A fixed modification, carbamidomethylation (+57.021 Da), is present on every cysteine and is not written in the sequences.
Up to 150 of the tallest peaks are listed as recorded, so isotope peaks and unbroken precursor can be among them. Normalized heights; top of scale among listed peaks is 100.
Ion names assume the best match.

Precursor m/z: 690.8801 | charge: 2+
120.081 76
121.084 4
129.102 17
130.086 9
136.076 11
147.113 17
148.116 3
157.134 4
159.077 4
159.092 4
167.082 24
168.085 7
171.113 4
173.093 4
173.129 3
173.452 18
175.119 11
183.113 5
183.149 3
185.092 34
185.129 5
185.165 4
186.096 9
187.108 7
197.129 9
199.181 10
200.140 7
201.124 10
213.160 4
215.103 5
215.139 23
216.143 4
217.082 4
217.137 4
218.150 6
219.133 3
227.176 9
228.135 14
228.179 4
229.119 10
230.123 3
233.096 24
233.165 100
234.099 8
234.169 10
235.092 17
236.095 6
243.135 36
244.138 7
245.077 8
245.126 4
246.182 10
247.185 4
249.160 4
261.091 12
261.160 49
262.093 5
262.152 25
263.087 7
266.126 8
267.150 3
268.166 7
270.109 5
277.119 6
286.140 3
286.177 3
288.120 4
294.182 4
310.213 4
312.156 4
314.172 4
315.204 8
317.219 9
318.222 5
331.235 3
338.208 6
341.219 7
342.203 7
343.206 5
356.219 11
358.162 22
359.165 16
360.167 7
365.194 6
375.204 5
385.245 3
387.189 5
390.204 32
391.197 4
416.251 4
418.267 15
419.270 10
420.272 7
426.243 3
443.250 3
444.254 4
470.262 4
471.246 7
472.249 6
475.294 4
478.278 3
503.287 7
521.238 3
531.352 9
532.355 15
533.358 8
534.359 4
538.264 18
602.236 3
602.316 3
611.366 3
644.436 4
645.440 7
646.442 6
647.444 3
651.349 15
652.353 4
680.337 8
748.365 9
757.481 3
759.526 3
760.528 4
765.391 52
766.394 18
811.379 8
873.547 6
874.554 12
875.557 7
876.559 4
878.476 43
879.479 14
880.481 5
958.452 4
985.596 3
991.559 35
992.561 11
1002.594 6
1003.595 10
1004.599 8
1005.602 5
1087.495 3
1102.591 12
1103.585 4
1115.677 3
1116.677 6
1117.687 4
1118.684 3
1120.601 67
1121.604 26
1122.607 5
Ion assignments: 175.119: y_1 +R, 262.152: y_2 +S, 391.197: y_3 +E, 538.264: y_4 +F, 651.349: y_5 +I, 765.391: y_6 +N, 878.476: y_7 +I, 991.559: y_8 +L, 1120.601: y_9 +E, 261.160: b_2 +FI, 390.204: b_3 +E, 503.287: b_4 +L, 245.126: y_2-NH3, 521.238: y_4-NH3, 748.365: y_6-NH3, 1102.591: b_9-NH3, 233.165: a_2, 475.294: a_4, 199.181: internal LI-CO, 200.140: internal IN-CO, 215.139: internal IE-CO, 217.082: internal ES, 227.176: internal LI, 228.135: internal IN, 243.135: internal IE, 277.119: internal FE, 338.208: internal IEL-H2O, 341.219: internal LIN, 356.219: internal IEL, 375.204: internal NIF, 470.262: internal ELIN, 120.081: immonium F, 121.084: immonium F 13C, 216.143: internal IE-CO 13C, 234.169: a_2 13C, 244.138: internal IE 13C, 652.353: y_5 13C, 766.394: y_6 13C, 879.479: y_7 13C, 880.481: y_7 13C2, 992.561: y_8 13C, 1103.585: b_9-NH3 13C, 1121.604: y_9 13C, 1122.607: y_9 13C2
Leading candidate: FIELINIFESR [99%]
Molecular formula: C65H101N15O18
Theoretical neutral mass: 1379.7449 Da
Mass error: +0.5 ppm
Bonds covered: 9 of 10
Protein match: Ribosomal RNA small subunit methyltransferase A (ksgA, D5RFY6)
Location: 254-264
Observed mass: 1379.746 Da

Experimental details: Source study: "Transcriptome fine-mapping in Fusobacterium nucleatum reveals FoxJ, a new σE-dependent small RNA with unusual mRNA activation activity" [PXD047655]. The sample under study is from Fusobacterium nucleatum subsp. nucleatum ATCC 23726. Conditions of this sample: strain: ATCC 23726; material: cells; genome: NZ_CP028109.1. The peptides come from proteins digested with trypsin. Measured on Orbitrap Fusion (HCD).